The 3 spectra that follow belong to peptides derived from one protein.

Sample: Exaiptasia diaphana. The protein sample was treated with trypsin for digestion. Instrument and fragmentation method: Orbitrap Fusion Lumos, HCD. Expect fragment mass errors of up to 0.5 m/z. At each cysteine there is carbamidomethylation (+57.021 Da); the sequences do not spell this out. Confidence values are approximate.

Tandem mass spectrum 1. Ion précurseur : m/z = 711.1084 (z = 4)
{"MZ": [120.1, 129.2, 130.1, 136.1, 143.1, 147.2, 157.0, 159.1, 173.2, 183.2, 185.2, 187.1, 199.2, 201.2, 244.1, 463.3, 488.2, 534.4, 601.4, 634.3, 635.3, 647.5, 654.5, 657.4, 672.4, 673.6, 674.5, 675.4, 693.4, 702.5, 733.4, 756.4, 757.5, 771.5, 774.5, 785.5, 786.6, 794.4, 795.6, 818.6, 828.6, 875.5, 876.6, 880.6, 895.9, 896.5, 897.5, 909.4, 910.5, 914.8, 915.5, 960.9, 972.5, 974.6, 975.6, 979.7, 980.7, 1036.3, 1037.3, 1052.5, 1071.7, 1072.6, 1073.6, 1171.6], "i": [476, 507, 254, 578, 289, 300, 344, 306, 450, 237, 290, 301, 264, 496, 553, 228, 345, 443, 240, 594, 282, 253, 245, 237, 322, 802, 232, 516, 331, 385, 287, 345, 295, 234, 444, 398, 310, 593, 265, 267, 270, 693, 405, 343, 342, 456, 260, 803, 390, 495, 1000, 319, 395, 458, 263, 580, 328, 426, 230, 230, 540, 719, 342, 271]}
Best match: VGGEEDLAIAKDTNKEVYDFLASASAK
Est. probability: 0.99
Matched peaks: 909.4 y(9) | 1072.6 y(10) | 794.4 y(8) | 979.7 y(18)^2 | 136.1 immonium Y | 1071.7 y(20)^2 | 129.2 a(2) or y(1)-H2O | 120.1 immonium F | 534.4 y(6) | 1036.3 y(19)^2 | 910.5 y(9) M+1 | 157.0 b(2) | 1073.6 y(10) M+1 | 895.9 y(25)^3 | 147.2 y(1) | 1171.6 y(11) | 795.6 y(8) M+1 | 647.5 y(7) | 771.5 b(8) or b(15)^2 | 463.3 y(5)

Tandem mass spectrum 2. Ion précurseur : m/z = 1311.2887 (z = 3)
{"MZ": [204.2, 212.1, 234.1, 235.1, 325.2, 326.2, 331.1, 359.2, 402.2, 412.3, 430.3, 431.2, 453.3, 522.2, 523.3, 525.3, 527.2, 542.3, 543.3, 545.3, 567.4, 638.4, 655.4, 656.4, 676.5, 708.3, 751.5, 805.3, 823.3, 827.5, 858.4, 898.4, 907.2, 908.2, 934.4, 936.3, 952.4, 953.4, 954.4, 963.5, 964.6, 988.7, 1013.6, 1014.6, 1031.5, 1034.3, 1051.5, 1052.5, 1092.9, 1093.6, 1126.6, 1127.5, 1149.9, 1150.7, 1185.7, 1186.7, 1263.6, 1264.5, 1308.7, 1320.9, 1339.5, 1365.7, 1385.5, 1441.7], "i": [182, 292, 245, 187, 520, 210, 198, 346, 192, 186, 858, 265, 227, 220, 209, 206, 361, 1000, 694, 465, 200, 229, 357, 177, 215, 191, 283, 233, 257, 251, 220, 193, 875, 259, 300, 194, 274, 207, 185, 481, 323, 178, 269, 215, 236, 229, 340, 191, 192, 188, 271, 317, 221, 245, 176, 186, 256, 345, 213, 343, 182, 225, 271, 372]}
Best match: ADDGADYDEVIEINLDELEPHVNGPFTPDLAHPVSK
Est. probability: 0.99
Matched peaks: 907.2 y(17)^2 | 430.3 y(4) | 963.5 y(9) | 545.3 b(6) | 1441.7 y(26)^2 | 527.2 b(6)-H2O | 359.2 b(4) | 1051.5 b(10) | 964.6 y(9) M+1 | 934.4 b(9)-H2O | 751.5 y(7) | 952.4 b(9) | 431.2 y(4) M+1 | 823.3 b(8) | 1263.6 y(23)^2 | 234.1 y(2) | 805.3 b(8)-H2O | 638.4 y(6) | 1365.7 y(13) | 1308.7 y(12) | 953.4 b(9) M+1 | 567.4 y(5) | 331.1 a(4) | 1092.9 y(20)^2 | 708.3 b(7) | 1052.5 b(10) M+1

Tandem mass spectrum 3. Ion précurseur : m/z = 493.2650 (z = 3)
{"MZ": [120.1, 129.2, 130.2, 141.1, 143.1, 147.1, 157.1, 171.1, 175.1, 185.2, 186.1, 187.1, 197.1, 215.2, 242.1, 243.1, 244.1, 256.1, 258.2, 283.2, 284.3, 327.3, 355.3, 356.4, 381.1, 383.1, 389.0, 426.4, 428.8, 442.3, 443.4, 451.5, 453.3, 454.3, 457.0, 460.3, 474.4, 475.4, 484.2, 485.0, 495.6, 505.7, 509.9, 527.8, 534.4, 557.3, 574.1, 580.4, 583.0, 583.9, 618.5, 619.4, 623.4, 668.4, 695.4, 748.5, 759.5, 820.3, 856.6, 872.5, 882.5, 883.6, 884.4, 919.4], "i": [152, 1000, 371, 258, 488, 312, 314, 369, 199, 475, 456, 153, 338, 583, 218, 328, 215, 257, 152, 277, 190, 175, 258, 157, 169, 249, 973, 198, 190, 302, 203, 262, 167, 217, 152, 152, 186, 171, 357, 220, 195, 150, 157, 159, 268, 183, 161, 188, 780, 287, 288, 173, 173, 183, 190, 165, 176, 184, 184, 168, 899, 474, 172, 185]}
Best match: ELAPGKPVECHIK
Est. probability: 0.99
Matched peaks: 129.2 y(1)-H2O | 389.0 y(10)^3 | 882.5 y(7) | 583.0 y(10)^2 | 215.2 a(2) | 883.6 y(7) M+1 | 243.1 b(2) | 147.1 y(1) | 618.5 y(11)^2 | 534.4 y(9)^2 | 242.1 y(2)-H2O | 668.4 y(5)-H2O | 557.3 y(4) | 505.7 y(8)^2

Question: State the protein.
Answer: Aconitate hydratase, mitochondrial (A0A913X5C2).

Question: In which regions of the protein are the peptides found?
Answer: VGGEEDLAIAKDTNKEVYDFLASASAK (134-160), ADDGADYDEVIEINLDELEPHVNGPFTPDLAHPVSK (328-363), ELAPGKPVECHIK (731-743).

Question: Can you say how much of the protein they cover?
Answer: 76/778 residues (10%).